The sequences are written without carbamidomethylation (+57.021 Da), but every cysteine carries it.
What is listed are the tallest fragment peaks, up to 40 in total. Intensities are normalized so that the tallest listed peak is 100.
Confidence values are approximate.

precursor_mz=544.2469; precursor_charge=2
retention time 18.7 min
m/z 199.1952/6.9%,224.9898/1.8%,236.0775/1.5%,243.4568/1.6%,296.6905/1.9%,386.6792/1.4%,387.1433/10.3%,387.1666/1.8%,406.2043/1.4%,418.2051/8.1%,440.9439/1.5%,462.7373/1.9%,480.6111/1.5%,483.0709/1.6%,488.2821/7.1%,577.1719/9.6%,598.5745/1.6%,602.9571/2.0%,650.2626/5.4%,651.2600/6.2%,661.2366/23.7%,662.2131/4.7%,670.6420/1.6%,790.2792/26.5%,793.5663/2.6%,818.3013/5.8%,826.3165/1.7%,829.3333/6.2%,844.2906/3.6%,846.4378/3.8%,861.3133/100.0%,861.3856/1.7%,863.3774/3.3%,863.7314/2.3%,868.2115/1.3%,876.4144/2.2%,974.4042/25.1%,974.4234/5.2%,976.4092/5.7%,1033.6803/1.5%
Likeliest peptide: LIAEY(+79.97)DQR, probability 99%
Modifications: phosphorylation on Y5
Calculated mass: 1086.4747 Da
Backbone bonds with an ion: 5 of 7
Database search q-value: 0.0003
Protein: RNA polymerase II elongation factor ELL (ELL, P55199)
Residues: 608-615
Organism: Homo sapiens
Residues whose order the peaks leave open: D6-R8
Labelled peaks: {"y3": 418.21, "y4": 661.24, "y5": 790.28, "y6-NH3": 844.29, "y6": 861.31, "y7": 974.40}

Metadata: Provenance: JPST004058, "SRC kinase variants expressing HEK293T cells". The specimen is from Homo sapiens. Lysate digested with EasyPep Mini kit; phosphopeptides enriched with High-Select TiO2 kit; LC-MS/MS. Sample details: strain: HEK293T; material: cell lysate; extract: TiO2 phosphopeptide enrichment. Enzymatic digestion was performed using trypsin.